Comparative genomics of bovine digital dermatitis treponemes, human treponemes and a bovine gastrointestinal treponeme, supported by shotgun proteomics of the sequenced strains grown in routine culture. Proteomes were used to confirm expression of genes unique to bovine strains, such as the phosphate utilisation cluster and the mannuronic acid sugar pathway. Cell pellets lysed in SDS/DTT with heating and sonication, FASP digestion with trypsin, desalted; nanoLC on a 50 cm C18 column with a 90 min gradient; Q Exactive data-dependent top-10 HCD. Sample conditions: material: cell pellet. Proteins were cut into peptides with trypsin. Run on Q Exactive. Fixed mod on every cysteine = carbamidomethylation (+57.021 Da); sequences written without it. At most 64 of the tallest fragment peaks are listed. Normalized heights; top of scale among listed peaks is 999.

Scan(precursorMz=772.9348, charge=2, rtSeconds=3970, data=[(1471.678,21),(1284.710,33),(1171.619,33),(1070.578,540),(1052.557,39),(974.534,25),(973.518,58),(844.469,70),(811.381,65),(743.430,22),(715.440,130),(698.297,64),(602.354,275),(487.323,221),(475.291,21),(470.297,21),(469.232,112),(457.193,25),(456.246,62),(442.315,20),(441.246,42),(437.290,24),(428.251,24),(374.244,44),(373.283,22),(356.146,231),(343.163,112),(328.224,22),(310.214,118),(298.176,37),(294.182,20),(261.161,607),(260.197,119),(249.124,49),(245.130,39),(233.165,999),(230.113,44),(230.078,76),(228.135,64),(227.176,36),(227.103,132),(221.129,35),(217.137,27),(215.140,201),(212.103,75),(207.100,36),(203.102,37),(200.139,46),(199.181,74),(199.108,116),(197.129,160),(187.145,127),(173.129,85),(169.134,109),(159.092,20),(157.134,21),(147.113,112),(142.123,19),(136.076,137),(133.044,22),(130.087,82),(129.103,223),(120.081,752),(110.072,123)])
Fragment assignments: [(147.113, "y_1 +K"), (260.197, "y_2 +L"), (373.283, "y_3 +I"), (487.323, "y_4 +N"), (602.354, "y_5 +N[+0.9840]"), (715.440, "y_6 +I"), (844.469, "y_7 +E"), (973.518, "y_8 +E"), (1070.578, "y_9 +P"), (1171.619, "y_10 +T"), (1284.710, "y_11 +I"), (261.161, "b_2 +FI"), (374.244, "b_3 +I"), (475.291, "b_4 +T"), (129.103, "y_1-H2O"), (130.087, "y_1-NH3"), (470.297, "y_4-NH3"), (1052.557, "y_9-H2O"), (233.165, "a_2"), (187.145, "int IT-CO"), (197.129, "int IT-H2O"), (199.108, "int TP"), (199.181, "int II-CO"), (200.139, "int NI-CO"), (215.140, "int IT"), (227.103, "int PE"), (227.176, "int II"), (228.135, "int NI"), (230.078, "int N[+0.9840]N"), (310.214, "int IIT-H2O"), (328.224, "int IIT"), (343.163, "int IN[+0.9840]N"), (356.146, "int PEE"), (456.246, "int IN[+0.9840]NI"), (457.193, "int TPEE"), (469.232, "int PEEI"), (698.297, "int PEEIN[+0.9840]N"), (120.081, "immonium F")]
Assignment: FIITPEEIN[+0.9840]NILK (confidence 98%)
Modifications: deamidation on N9
Elemental formula: C72H117N15O22
Backbone bonds with an ion: 11 of 12
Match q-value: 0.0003
Residues whose order the peaks leave open: F1-I2